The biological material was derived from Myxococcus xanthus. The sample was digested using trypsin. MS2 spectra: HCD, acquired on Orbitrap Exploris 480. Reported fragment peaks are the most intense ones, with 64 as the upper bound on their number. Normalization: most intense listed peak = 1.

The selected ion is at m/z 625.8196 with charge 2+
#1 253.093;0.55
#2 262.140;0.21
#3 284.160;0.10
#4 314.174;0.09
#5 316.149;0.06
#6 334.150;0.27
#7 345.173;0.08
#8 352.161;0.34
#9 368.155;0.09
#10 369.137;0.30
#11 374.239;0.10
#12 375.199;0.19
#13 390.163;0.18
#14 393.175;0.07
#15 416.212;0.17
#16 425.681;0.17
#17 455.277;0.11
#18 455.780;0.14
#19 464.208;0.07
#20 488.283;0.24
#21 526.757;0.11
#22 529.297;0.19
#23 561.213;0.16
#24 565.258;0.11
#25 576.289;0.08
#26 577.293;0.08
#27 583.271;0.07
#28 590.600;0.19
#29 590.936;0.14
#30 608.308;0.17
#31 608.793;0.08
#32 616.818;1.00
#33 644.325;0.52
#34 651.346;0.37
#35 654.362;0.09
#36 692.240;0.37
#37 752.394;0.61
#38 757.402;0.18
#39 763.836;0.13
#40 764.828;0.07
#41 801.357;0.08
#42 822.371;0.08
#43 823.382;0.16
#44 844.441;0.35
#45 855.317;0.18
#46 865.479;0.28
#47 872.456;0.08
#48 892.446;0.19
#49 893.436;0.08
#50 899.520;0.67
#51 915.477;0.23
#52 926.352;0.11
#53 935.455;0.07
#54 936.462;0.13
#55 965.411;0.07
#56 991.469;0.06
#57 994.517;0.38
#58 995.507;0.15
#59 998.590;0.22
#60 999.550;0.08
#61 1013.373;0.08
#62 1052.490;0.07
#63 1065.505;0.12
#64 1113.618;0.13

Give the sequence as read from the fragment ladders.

Taking the precursor at m/z 625.8196 with its charge of 2+, we get a neutral mass of 1249.625 Da.

y series | from C-terminus | start H2O + H+ (19.018):
y 375.199: +356.181 = residues left unassigned
y 488.283: +113.084 = L/I
y 651.346: +163.063 = Y
y 752.394: +101.048 = T
y 865.479: +113.085 = L/I
y 994.517: +129.038 = E
From the final y ion to the full peptide (MH+): 256.11 = a gap consistent with Q + Q

That gives <gap 256.11>ELTYL<gap 356.181>; these steps do not settle the rest. Leu and Ile weigh the same, so both are written L.

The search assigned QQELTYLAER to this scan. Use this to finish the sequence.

256.11 = QQ (calculated 256.117)
356.181 = AER (calculated 356.181)
Calculated mass 1249.630 Da; observed 1249.625 Da.

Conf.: 99%
Labelled peaks: 314.17 -> int LAE, 368.16 -> b3-H2O, 369.14 -> b3-NH3, 375.20 -> y3, 488.28 -> y4, 583.27 -> b5-NH3, 616.82 -> precursor-H2O++, 651.35 -> y5, 752.39 -> y6, 865.48 -> y7, 994.52 -> y8